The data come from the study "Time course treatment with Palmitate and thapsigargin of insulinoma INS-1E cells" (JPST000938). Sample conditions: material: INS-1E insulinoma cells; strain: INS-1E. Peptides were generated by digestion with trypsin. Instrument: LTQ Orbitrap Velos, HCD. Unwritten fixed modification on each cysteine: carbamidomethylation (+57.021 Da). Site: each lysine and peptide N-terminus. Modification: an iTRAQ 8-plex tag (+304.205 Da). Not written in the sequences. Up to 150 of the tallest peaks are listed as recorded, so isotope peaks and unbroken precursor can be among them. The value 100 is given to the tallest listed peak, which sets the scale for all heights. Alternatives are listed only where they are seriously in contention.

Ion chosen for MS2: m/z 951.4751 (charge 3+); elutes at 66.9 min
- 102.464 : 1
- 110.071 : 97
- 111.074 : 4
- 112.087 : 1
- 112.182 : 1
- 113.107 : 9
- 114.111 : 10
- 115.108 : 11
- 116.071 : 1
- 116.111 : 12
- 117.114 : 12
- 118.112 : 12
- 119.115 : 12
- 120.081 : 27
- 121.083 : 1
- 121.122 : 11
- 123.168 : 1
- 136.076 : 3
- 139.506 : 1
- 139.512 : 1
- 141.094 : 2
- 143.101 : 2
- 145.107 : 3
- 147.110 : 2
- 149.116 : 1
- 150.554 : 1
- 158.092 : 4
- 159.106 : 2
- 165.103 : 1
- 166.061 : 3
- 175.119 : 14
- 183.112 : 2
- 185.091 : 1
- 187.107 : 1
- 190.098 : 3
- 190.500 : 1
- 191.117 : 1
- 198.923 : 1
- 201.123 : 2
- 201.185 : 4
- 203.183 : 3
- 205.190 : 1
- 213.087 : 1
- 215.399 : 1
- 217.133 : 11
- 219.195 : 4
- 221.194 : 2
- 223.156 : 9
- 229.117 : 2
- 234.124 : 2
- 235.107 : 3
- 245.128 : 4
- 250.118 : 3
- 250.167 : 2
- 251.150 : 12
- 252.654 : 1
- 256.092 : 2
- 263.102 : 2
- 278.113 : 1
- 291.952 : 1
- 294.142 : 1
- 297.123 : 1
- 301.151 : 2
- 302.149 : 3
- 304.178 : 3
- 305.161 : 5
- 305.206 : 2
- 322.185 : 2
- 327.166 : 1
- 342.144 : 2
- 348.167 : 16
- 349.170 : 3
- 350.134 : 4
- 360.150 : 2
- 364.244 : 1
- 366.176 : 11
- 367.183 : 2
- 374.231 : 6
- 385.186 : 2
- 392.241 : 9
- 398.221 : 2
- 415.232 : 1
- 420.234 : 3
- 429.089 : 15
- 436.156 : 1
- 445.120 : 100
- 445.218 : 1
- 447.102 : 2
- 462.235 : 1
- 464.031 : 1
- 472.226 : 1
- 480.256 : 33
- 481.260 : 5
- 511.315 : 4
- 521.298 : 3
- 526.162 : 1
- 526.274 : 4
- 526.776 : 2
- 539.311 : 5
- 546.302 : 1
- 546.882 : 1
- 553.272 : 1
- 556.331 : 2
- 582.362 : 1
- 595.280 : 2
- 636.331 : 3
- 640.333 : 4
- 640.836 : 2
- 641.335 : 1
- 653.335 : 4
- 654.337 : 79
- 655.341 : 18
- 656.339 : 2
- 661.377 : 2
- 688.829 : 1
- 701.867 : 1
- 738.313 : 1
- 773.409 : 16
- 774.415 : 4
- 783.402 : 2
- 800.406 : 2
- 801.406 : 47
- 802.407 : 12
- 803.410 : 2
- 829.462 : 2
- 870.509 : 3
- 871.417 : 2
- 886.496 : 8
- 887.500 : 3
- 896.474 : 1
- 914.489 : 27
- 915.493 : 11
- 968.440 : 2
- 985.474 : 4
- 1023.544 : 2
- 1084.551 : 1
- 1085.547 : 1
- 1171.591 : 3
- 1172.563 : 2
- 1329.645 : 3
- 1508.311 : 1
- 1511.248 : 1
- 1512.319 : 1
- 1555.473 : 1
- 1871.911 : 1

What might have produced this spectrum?
#1 SFDFIHLDPFGTSVNYLDSAFR	99%

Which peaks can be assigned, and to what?
Imm-H	110.071
Imm-H+i	111.074
Imm-R-NH3	112.087
reporter	113.107
reporter	114.111
reporter	115.108
reporter	116.111
reporter	117.114
reporter	118.112
reporter	119.115
reporter	121.122
Imm-Y	136.076
y1-NH3	158.092
y1	175.119
int. DP-CO	185.091
int. SV	187.107
int. LD-CO	201.123
int. DP	213.087
int. PF-CO	217.133
int. IH-CO	223.156
int. LD	229.117
int. FD-CO	235.107
int. PF	245.128
int. NY-CO	250.118
int. IH	251.150
int. FD	263.102
int. NY	278.113
int. SVN	301.151
int. PFG	302.149
y2-H2O	304.178
y2-NH3	305.161
whole tag	305.206
y2	322.185
int. DPF	360.150
a1	364.244
int. HLD	366.176
int. HLD+i	367.183
b1	392.241
int. FIH	398.221
y4-H2O	462.235
y4	480.256
y4+i	481.260
a2	511.315
b2-H2O	521.298
b6²⁺	526.274
b6²⁺+i	526.776
b2	539.311
y5	595.280
b3-H2O	636.331
b8²⁺	640.333
b8²⁺+i	640.836
b8²⁺+2i	641.335
b3	654.337
b3+i	655.341
b3+2i	656.339
a4	773.409
a4+i	774.415
b4-H2O	783.402
b4	801.406
b4+i	802.407
b4+2i	803.410
y7	871.417
a5	886.496
a5+i	887.500
b5-H2O	896.474
b5	914.489
b5+i	915.493
y8-NH3	968.440
y8	985.474
y9	1084.551
y9+i	1085.547
y10	1171.591
y12	1329.645

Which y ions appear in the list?
y1, y2, y4, y5, y7, y8, y9, y10 and y12.

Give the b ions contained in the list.
b1, b2, b3, b4, b5, b6 and b8.